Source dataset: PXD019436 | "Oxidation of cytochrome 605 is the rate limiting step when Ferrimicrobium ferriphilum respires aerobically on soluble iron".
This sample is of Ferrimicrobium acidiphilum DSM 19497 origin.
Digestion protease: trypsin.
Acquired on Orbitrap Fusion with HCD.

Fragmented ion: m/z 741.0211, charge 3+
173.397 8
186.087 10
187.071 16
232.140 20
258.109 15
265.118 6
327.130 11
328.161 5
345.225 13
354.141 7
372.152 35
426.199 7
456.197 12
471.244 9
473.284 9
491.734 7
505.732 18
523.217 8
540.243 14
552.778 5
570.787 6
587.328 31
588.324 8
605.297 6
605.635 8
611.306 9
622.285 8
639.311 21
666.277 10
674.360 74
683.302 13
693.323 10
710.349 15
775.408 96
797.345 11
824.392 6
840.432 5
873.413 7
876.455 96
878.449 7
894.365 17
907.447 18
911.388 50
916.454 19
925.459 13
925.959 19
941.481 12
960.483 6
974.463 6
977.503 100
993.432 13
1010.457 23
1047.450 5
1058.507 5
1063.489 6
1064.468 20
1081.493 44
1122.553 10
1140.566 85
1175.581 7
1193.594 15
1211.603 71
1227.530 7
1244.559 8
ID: ADANPDVNNVAYTTTSNQLGR (prob. 99%)
Modified residues: none
Calculated mass: 2220.0407 Da
Explained intensity: 83%
Cleavages seen: 16 of 20
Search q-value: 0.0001
Protein: cytochrome-c oxidase (ctaC2, A0A0D8FR91)
Taxon: Ferrimicrobium acidiphilum
Order not fixed by the main ion series: A1-D2, P5-V7, G20-R21
Ions assigned: 977.503 [y9], 775.408 [y7], 876.455 [y8], 1140.566 [y10], 674.360 [y6], 1211.603 [y11], 911.388 [b9], 1081.493 [b11], 372.152 [b4], 587.328 [y5], 1010.457 [b10], 639.311 [internal-PDVNNV], 232.140 [y2], 1064.468 [b11-NH3], 916.454 [y17-H2O(2+)], 925.959 [y17(2+)+i], 894.365 [b9-NH3], 187.071 [b2], 258.109 [b3], 1193.594 [y11-H2O], 540.243 [internal-PDVNN], 683.302 [b7], 345.225 [y3], 925.459 [y17(2+)], 993.432 [b10-NH3], 797.345 [b8], 327.130 [internal-NPD], 1122.553 [y10-H2O], 186.087 [internal-AN], 666.277 [b7-NH3], 473.284 [y4], 1244.559 [b12], 1227.530 [b12-NH3], 426.199 [internal-NPDV], 354.141 [b4-H2O], 1063.489 [b11-H2O], 570.787 [y10(2+)], 265.118 [internal-YT], 960.483 [y9-NH3], 328.161 [internal-VNN]